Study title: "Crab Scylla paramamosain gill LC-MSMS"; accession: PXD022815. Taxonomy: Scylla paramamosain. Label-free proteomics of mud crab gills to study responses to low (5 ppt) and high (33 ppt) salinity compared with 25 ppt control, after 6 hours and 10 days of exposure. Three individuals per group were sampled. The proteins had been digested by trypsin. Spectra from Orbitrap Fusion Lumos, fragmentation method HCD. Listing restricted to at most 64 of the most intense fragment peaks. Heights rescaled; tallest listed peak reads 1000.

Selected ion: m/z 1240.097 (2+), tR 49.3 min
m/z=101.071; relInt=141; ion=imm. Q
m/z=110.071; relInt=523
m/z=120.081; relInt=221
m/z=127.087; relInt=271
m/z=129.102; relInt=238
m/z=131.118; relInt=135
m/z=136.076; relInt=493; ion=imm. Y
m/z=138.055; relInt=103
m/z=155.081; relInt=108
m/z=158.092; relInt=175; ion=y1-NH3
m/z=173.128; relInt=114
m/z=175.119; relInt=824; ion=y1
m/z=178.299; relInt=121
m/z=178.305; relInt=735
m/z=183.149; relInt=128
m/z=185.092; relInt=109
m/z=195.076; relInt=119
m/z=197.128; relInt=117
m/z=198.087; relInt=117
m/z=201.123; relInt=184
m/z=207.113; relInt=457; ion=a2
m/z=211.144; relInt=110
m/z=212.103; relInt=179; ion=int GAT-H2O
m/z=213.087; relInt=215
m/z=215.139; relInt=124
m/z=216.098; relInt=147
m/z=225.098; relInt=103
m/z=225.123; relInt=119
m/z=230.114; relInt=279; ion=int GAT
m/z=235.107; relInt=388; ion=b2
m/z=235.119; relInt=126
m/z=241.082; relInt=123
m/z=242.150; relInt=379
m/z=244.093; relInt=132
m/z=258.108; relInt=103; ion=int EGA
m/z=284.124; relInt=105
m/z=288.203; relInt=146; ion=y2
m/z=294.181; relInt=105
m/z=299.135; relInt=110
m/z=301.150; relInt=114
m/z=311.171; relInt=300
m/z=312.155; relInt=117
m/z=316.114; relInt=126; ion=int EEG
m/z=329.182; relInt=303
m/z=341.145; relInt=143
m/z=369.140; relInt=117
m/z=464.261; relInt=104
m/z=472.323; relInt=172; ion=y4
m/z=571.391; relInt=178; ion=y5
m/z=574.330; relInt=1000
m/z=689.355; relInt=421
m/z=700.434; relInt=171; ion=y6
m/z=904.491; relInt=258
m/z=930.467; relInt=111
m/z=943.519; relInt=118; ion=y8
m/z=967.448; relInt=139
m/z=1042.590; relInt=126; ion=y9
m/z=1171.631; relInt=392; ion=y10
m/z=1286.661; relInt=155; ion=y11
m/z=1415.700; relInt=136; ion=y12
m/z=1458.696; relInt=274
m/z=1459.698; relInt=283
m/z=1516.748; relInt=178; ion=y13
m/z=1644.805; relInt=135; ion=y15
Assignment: AYLTQEEGATEDEVNEEVAIIR
Reliability: very strong
Close rivals: n/a
Elemental formula: C105H167N27O42
Calculated mass: 2478.1762 Da
Share of listed intensity explained: 36%
Bond coverage: 13 of 21
Taxon: Scylla paramamosain
Stretches of unproven order: A1-Y2, L3-E7, G8-A9, N15-E16, A19-I20